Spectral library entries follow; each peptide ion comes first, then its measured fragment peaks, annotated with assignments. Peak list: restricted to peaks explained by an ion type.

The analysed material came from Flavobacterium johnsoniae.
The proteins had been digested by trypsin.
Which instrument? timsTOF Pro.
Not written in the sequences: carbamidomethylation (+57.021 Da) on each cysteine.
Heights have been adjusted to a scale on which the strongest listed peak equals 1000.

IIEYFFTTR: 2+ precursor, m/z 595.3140
[227.175 168] b2+
[377.216 150] y3+
[406.194 100] internal-IEY
[507.258 139] y4-NH3+
[519.276 192] b4+
[524.282 180] y4+
[559.251 97] internal-YFFT
[654.319 139] y5-NH3+
[671.350 968] y5+
[834.405 531] y6+
[963.459 1000] y7+
[1076.534 139] y8+
Estimated probability: 99%

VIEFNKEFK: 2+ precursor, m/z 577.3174
[243.146 26] internal-NK
[294.178 72] y2+
[342.205 106] b3+
[391.158 55] internal-EFN
[423.229 31] y3+
[462.230 33] y7-H2O++
[462.734 90] y7-NH3++
[519.263 46] y8-NH3++
[527.781 244] y8++
[533.311 62] y4-H2O+
[551.311 44] y4+
[568.796 27] parent-NH3++
[648.343 43] y5-NH3+
[665.361 117] y5+
[794.412 70] y6-H2O+
[812.430 453] y6+
[842.444 51] b7-H2O+
[860.454 46] b7+
[923.470 53] y7-H2O+
[924.456 97] y7-NH3+
[941.473 1000] y7+
[1007.528 28] b8+
[1054.559 191] y8+
[1153.629 556] parent+
Estimated probability: 99%

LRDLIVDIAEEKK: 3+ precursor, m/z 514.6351
[314.170 45] internal-IAE
[330.131 62] internal-AEE
[385.214 168] b3+
[387.187 40] internal-EEK
[416.723 106] y7++
[470.304 156] a4+
[481.279 42] b4-NH3+
[498.305 235] b4+
[533.292 329] y4+
[583.387 168] a5+
[593.377 64] b5-H2O+
[604.330 932] y5+
[611.386 1000] b5+
[710.452 116] b6+
[717.413 404] y6+
[825.482 640] b7+
[832.440 565] y7+
[913.499 48] y8-H2O+
Estimated probability: 99%

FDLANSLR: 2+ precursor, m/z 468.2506
[235.107 51] a2+
[263.100 84] b2+
[271.178 35] y2-NH3+
[376.186 41] b3+
[472.249 83] y4-NH3+
[489.280 470] y4+
[543.288 138] y5-NH3+
[560.315 1000] y5+
[673.396 875] y6+
[788.422 669] y7+
Estimated probability: 99%